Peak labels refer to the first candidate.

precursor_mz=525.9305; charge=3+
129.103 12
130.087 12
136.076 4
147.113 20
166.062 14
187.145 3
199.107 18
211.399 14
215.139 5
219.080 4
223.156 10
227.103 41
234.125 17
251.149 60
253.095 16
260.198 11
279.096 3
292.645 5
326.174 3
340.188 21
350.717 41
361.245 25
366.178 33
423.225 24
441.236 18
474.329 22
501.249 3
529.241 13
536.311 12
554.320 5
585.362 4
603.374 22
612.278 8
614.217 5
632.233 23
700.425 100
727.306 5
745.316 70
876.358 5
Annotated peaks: [(129.103, "y1-H2O+"), (130.087, "y1-NH3+"), (136.076, "Imm-Y"), (147.113, "y1+"), (187.145, "int(IT-CO)"), (199.107, "int(PE-CO)"), (215.139, "int(IT)"), (223.156, "a2+"), (227.103, "int(PE)"), (251.149, "b2+"), (253.095, "int(HD)"), (260.198, "y2+"), (279.096, "int(DY)"), (340.188, "int(PEI)"), (350.717, "y6++"), (361.245, "y3+"), (366.178, "b3+"), (441.236, "int(PEIT)"), (474.329, "y4+"), (501.249, "a4+"), (529.241, "b4+"), (554.320, "int(PEITL)"), (585.362, "y5-H2O+"), (603.374, "y5+"), (612.278, "b5-H2O+"), (700.425, "y6+"), (727.306, "b6-H2O+"), (745.316, "b6+"), (876.358, "b7+")]
Candidates, best first:
1. IHDYTDMPEITLK (99%)
Chemical formula: C70H110N16O23S | Explained intensity: 84% | Cleavages seen: 10 of 12 | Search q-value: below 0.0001 | From protein: Inorganic pyrophosphatase (ppa, Q57AR2)

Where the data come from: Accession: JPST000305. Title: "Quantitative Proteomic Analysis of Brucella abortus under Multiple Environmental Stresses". Sample from Brucella abortus. Recorded for this sample: strain: 104-M; material: cells. The digest was prepared with trypsin. For these measurements the instrument was Q Exactive.